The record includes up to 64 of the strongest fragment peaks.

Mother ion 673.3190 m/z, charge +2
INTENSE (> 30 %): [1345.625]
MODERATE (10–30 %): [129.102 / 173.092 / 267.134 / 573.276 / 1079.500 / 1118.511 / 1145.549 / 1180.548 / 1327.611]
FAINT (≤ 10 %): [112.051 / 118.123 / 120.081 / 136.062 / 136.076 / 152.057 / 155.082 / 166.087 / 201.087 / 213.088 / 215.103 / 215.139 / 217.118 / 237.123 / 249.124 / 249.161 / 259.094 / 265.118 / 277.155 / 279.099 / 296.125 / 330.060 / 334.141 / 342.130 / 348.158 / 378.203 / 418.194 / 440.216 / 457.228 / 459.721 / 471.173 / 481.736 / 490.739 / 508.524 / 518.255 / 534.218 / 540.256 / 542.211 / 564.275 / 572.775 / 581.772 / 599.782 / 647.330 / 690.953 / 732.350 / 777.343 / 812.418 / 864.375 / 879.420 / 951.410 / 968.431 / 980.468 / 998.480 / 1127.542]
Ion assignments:
- y1+, 166.09
- y2+, 267.13
- y7+, 812.42
- y9+, 998.48
- y10+, 1145.55
- y10++, 573.28
- b2+, 201.09
- b3+, 348.16
- b5+, 534.22
- b7+, 777.34
- b8+, 864.38
- b9+, 951.41
- b10+, 1079.50
- b10++, 540.26
- b11+, 1180.55
- y2-H2O+, 249.12
- y3-NH3+, 378.20
- y9-H2O+, 980.47
- y9-H2O++, 490.74
- y10-H2O+, 1127.54
- y10-H2O++, 564.28
- b11-H2O++, 581.77
- a2+, 173.09
- p+, 1345.63
- int. EFG, 334.14
- int. KDSS, 418.19
- Imm-F, 120.08
Call: AEFGEKDSSKTF
Estimated probability: 0.99
Mods: none
Chemical formula: C59H88N14O22
Calculated mass: 1344.6198 Da
Precursor mass error: +2.7 ppm
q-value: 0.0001
Species: Homo sapiens
Precursor neutral mass: 1344.623 Da
Order not fixed by the main ion series: A1-E2, G4-E5, K6-D7

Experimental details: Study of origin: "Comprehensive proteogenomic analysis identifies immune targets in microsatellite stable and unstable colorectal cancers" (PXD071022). The analysed material came from Homo sapiens. Experimental condition: material: primary tumor tissue (sigmoid colon); clinical group: colon adenocarcinoma; extract: HLA class I peptides (W6/32 immunoprecipitation). The peptides were measured without protease digestion. Mass spectrometer used: Orbitrap Ascend.